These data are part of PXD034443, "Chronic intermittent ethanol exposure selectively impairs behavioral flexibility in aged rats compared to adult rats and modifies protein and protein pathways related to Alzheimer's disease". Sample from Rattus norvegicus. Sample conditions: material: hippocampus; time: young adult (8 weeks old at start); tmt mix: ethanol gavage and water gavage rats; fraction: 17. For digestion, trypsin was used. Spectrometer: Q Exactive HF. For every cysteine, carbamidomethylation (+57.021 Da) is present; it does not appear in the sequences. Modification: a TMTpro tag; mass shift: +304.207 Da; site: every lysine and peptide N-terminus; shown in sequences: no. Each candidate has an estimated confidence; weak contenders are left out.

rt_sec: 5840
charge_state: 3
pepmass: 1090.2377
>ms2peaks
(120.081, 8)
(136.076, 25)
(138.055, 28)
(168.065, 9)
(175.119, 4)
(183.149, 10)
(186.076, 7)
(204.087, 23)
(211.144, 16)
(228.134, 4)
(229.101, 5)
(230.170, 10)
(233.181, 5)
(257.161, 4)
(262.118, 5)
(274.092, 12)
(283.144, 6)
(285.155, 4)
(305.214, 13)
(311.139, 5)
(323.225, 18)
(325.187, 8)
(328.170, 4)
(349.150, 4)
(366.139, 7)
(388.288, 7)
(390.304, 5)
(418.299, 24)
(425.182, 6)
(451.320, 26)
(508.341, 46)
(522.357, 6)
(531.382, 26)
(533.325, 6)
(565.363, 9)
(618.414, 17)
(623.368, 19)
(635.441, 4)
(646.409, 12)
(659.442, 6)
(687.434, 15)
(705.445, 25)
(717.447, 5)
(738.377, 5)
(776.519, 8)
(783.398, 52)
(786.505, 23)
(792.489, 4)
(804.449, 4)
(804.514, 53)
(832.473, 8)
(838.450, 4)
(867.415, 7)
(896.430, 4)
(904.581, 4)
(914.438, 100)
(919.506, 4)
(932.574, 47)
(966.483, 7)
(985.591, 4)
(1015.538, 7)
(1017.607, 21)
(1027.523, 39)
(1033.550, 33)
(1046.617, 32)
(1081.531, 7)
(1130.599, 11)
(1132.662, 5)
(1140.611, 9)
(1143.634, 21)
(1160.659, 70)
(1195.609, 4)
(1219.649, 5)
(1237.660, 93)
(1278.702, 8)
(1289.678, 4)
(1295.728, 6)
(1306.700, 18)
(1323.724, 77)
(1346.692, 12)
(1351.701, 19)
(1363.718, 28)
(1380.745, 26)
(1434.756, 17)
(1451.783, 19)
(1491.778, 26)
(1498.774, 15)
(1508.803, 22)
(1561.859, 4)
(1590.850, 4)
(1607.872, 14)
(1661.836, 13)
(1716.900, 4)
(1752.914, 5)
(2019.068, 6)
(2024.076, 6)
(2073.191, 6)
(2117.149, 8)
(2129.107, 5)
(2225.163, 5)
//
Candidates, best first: {"IISSVQNNYGAGVYFNPLIMCDGK": "99%"}
Elemental formula: C134[13C]14H232N32[15N]4O42S2; Monoisotopic mass: 3267.6917 Da; Precursor mass error: -0.1 ppm; Explained intensity: 76%; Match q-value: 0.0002; Species: Rattus norvegicus; Measured neutral mass: 3267.691 Da; Order not fixed by the main ion series: none
Peak annotations: imm. F = 120.081, imm. Y = 136.076, int PL-CO = 183.149, int PL = 211.144, int VQ = 228.134, int FN = 262.118, int YF-CO = 283.144, int GAGV = 285.155, intact tag = 305.214, int YF = 311.139, int NPL = 325.187, int YGAG = 349.150, a1 = 390.304, b1 = 418.299, int YFN = 425.182, y1 = 451.320, y2 = 508.341, b2 = 531.382, b3 = 618.414, y3 = 623.368, b4-H2O = 687.434, b4 = 705.445, a5 = 776.519, y4 = 783.398, b5-H2O = 786.505, b5 = 804.514, y5-H2O = 896.430, a6 = 904.581, y5 = 914.438, b6 = 932.574, y6 = 1027.523, b7 = 1046.617, a8 = 1132.662, y7 = 1140.611, b8-NH3 = 1143.634, b8 = 1160.659, y8-H2O = 1219.649, y8 = 1237.660, a9 = 1295.728, b9-NH3 = 1306.700, b9 = 1323.724, y9 = 1351.701, b10-NH3 = 1363.718, b10 = 1380.745, b11-NH3 = 1434.756, b11 = 1451.783, b12-NH3 = 1491.778, y10 = 1498.774, b12 = 1508.803, b13-NH3 = 1590.850, b13 = 1607.872, y11 = 1661.836, b14-H2O = 1752.914, b17 = 2129.107, b18-NH3 = 2225.163